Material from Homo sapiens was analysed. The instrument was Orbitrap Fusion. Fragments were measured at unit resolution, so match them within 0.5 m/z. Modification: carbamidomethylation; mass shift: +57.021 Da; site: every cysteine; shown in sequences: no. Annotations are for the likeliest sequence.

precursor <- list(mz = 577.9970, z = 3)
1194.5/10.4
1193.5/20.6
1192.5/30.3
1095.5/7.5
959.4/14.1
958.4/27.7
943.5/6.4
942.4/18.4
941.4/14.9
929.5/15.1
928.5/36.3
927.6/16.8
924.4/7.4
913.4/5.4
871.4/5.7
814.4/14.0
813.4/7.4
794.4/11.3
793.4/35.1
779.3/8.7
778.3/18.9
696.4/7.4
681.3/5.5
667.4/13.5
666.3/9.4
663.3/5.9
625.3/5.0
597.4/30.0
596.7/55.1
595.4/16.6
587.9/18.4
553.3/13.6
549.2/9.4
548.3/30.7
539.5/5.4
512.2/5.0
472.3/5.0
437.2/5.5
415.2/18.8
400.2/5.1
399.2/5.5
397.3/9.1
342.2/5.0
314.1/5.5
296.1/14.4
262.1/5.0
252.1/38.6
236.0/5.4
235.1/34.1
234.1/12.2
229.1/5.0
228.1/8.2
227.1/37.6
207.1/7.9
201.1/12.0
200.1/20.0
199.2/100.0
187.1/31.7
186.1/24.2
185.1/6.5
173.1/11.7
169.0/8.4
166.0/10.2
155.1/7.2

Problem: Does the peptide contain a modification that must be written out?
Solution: Yes, it carries a heavy SILAC label on K15.

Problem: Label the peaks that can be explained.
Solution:
ion	m/z
y1 +K(+8)	155.1
y2 +P	252.1
y3 +Y	415.2
y7	871.4
y8 +S	958.4
y9 +H	1095.5
y9^2+	548.3
y10 +P	1192.5
y10^2+	596.7
b2 +LL	227.1
y2-18	234.1
y2-17	235.1
y3-18	397.3
y4-18	512.2
y5-18	625.3
y8-17	941.4
y10-18^2+	587.9
a2	199.2
y8 iso1	959.4
y10 iso1	1193.5

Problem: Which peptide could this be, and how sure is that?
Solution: LLLSIPHSDLLDYPK(+8)
Chance of being right: 99%

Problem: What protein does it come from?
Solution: Exportin-7 (XPO7, Q9UIA9), residues 871 to 885.

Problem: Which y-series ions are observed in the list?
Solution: y1, y2, y3, y7, y8, y9 and y10.

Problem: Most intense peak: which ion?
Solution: The signal at m/z 199.2 is annotated a2: the first 2 residues (LL), charge 1+, minus CO.